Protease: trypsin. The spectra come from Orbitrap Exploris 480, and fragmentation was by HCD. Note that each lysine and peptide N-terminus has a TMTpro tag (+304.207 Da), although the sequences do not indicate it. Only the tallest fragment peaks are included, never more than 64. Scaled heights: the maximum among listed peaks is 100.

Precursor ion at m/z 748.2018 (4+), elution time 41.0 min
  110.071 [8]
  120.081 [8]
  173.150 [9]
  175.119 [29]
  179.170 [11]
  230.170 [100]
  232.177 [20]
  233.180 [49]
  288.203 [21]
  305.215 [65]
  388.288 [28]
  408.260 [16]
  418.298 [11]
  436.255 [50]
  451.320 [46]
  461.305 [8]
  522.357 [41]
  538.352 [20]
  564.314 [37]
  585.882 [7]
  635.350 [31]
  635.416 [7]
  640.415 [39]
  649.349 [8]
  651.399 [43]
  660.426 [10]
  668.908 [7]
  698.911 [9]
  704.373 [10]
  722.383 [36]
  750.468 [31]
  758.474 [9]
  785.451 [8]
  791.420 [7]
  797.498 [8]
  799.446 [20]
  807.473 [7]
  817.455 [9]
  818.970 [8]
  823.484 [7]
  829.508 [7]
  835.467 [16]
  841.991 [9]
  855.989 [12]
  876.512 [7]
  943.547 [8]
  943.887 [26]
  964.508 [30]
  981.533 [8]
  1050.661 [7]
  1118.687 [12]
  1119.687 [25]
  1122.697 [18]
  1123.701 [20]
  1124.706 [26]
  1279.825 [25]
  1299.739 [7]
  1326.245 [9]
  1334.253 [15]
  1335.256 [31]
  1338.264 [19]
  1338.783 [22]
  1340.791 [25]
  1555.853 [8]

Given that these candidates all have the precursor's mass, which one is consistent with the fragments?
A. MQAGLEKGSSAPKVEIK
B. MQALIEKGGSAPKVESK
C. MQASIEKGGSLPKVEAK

C; MQASIEKGGSLPKVEAK.

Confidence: very strong
Peak labels: 451.320: y(1)+ | 522.357: y(2)+ | 651.399: y(3)+ | 750.468: y(4)+ | 1279.825: y(6)+ | 640.415: y(6)++ | 797.498: y(10)++ | 436.255: b(1)+ | 564.314: b(2)+ | 635.350: b(3)+ | 722.383: b(4)+ | 835.467: b(5)+ | 964.508: b(6)+ | 698.911: b(7)++ | 799.446: b(10)++ | 855.989: b(11)++ | 823.484: b(15)+++ | 704.373: b(4)-H2O+ | 817.455: b(5)-H2O+ | 408.260: a(1)+ | 807.473: a(5)+ | 758.474: PKVE internal | 829.508: PKVEA internal | 305.215: cleaved tag